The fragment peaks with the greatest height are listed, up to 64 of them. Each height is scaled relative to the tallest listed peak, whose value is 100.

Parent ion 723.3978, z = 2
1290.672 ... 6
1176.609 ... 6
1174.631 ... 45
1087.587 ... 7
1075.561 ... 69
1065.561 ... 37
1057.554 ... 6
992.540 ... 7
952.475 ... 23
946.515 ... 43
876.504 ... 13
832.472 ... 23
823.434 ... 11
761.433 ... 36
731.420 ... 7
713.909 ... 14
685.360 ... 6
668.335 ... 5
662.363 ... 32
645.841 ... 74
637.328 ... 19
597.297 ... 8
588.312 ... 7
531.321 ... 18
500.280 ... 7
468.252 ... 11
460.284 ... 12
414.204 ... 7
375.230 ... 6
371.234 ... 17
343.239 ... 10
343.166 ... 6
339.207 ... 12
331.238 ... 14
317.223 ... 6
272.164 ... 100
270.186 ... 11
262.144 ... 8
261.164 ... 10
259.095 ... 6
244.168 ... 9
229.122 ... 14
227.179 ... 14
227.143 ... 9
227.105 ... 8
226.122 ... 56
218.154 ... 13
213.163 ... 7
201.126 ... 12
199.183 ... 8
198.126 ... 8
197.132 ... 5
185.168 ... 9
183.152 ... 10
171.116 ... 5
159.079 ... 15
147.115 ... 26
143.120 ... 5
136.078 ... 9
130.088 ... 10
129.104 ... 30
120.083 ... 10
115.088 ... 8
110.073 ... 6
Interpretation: TGIVENAVMAELAK
Match confidence: secure, 99%
Alternative assignments: none found
Mass error: +14.8 ppm | Matched intensity: 59% | Bonds covered: 12 of 13 | Protein match: cysteine-S-conjugate beta-lyase (CNY62_07520, A0A1D2L589) | Protein's organism: Brochothrix thermosphacta | Precursor neutral mass: 1444.781 Da | Order not fixed by the main ion series: T1-G2
Ion assignments:
272.164	b3
1075.561	y10
1174.631	y11
946.515	y9
761.433	y7
662.363	y6
129.104	y1-H2O
147.115	y1
832.472	y8
531.321	y5
371.234	b4
159.079	b2
229.122	internal VE
331.238	y3
218.154	y2
460.284	y4
201.126	y2-NH3
270.186	internal GIV
130.088	y1-NH3
343.239	a4
244.168	a3
185.168	internal IV-CO
597.297	b6-NH3
213.163	internal IV
414.204	internal VENA
500.280	b5
1057.554	y10-H2O
685.360	b7
343.166	internal VEN
171.116	internal GI
143.120	internal GI-CO
668.335	b7-NH3
Likely co-fragmented peptide: GVPQIEVSFDIDK, 2+, precursor 723.89. Ions: y2 262.144, y3 375.230, y5 637.328, y7 823.434, y8 952.475, y9 1065.561, y11 1290.672

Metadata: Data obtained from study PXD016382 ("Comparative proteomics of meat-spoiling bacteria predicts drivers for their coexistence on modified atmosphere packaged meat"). Experimental condition: material: bacterial cells; medium: meat simulation medium; time: exponential growth phase. Proteins were cut into peptides with trypsin. Instrument: Q Exactive HF-X; fragmentation: HCD.